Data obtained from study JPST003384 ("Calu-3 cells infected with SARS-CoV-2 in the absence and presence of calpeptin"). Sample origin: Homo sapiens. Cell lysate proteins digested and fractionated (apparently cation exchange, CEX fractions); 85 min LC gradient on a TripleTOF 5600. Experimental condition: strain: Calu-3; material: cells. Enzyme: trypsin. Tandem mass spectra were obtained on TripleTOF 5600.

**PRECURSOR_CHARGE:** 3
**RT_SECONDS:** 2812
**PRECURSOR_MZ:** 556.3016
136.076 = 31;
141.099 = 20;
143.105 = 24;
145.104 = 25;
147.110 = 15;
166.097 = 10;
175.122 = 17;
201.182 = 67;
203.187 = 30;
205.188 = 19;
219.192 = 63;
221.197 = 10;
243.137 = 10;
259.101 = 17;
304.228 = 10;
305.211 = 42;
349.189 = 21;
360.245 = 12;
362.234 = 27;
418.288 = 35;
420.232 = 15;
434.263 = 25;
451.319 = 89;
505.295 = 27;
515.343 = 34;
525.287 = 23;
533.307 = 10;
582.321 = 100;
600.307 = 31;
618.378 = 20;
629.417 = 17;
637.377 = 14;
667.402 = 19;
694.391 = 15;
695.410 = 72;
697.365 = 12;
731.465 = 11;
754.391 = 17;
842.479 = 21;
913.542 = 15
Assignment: [+304.2054]-GYGLFAGPC[+45.9877]K[+304.2054] - 99%
Mods: an iTRAQ 8-plex tag on the N-terminus, methylthio (MMTS) blocking on C9 and an iTRAQ 8-plex tag on K10 | Elemental formula: C62[13C]14H119N17[15N]2O18S2 | Theoretical neutral mass: 1665.8832 Da | Precursor error: -0.2 ppm | Bonds covered: 9 of 9 | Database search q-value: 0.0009 | Organism: Homo sapiens | Precursor neutral mass: 1665.883 Da
Annotation: b3 at 582.32, y1 at 451.32, b4 at 695.41, cleaved tag at 305.21, imm(Y) at 136.08, y2 at 600.31, b1 at 362.23, b2 at 525.29, y3++ at 349.19, b5 at 842.48, y4 at 754.39, y3 at 697.37